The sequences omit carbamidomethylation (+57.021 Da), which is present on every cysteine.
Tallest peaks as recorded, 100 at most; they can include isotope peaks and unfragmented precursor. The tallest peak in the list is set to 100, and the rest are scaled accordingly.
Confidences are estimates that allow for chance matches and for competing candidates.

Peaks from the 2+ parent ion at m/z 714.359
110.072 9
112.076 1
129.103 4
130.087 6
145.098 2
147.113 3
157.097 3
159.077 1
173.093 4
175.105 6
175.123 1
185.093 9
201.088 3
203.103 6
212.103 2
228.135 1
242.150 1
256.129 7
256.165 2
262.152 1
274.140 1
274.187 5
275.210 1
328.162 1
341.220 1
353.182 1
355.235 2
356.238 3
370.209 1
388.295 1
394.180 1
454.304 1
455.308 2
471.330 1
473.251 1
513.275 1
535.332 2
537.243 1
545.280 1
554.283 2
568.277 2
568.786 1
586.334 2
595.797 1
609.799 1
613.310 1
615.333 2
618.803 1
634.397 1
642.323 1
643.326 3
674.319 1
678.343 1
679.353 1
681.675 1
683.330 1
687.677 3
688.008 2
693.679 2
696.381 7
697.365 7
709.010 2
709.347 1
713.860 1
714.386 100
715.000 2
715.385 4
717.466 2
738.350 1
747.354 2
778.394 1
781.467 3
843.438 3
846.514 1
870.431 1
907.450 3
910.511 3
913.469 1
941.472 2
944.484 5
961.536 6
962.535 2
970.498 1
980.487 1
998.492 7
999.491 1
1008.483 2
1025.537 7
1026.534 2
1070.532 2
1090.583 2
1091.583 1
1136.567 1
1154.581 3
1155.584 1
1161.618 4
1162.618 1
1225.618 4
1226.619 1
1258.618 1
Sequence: TTAEN(+0.98)EFVM(+15.99)LKK (confidence 0.99)
Mods: deamidation on N5 and oxidation on M9
Formula: C62H102N14O22S
Monoisotopic mass: 1426.7014 Da
Bond coverage: 10 of 11
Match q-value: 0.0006
From protein: Keratin, type II cytoskeletal 5 (KRT5, P13647)
Protein positions: 266-277
Neutral mass: 1426.703 Da
Order not fixed by the main ion series: none
Labelled peaks:
ion	m/z
y1-18	129.103
y1-17	130.087
y1	147.113
a2	175.105
b2-18	185.093
b2	203.103
b3-18	256.129
b3	274.140
y2	275.210
y3	388.295
internal FVM(+15.99)	394.180
y4-64	471.330
y8^2	513.275
y4	535.332
y9-18^2	568.786
y10^2	613.310
y5	634.397
y6-64	717.466
y6	781.467
y7-64	846.514
y7	910.511
y8-64	961.536
y8-64+i	962.535
y8	1025.537
y8+i	1026.534
y9-64	1090.583
y9-64+i	1091.583
y9-18	1136.567
y9	1154.581
y9+i	1155.584
y10-64	1161.618
y10-64+i	1162.618
y10	1225.618
y10+i	1226.619

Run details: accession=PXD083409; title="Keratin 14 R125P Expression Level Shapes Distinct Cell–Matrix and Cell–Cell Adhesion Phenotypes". Organism of origin: Homo sapiens. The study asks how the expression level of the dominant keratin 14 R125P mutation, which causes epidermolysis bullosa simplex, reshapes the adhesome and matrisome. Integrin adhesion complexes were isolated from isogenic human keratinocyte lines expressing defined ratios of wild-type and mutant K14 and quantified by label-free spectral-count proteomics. Proteolysis was carried out with trypsin. The instrument used was Q Exactive HF.